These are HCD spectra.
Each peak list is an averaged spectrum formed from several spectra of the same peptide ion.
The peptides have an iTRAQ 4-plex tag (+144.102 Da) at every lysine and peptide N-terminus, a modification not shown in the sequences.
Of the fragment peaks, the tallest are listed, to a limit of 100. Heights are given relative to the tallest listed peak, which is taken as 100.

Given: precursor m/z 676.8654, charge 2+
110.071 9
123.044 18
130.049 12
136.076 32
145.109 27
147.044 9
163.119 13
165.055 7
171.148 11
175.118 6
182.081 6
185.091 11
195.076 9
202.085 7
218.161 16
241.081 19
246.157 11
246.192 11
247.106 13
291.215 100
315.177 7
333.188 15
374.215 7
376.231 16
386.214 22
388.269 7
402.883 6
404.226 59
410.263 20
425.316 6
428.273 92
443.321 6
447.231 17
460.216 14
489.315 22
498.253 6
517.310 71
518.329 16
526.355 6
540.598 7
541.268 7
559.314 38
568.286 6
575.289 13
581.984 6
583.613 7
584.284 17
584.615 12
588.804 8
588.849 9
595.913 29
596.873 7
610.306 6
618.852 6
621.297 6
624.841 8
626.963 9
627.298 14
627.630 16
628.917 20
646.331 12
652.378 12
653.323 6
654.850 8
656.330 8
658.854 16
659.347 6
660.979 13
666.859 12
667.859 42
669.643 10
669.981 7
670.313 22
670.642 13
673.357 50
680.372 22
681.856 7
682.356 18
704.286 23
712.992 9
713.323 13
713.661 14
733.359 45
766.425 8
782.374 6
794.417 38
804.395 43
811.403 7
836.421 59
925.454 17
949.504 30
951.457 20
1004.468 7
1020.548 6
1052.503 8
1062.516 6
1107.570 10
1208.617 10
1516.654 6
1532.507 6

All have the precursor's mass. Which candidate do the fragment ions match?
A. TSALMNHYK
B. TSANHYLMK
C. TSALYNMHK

Option C, TSALYNMHK.

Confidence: 99%
Fragment matches: {"110.071": "Imm-H", "136.076": "Imm-Y", "145.109": "tag ion", "218.161": "a1", "246.157": "b1", "291.215": "y1", "315.177": "b2-H2O", "333.188": "b2", "376.231": "a3", "386.214": "b3-H2O", "404.226": "b3", "410.263": "y2-H2O", "428.273": "y2", "489.315": "a4", "517.310": "b4", "559.314": "y3", "652.378": "a5", "656.330": "y4-NH3", "667.859": "prec-H2O^2", "673.357": "y4", "680.372": "b5", "766.425": "a6", "794.417": "b6", "836.421": "y5", "925.454": "b7", "949.504": "y6", "1020.548": "y7", "1062.516": "b8", "1107.570": "y8"}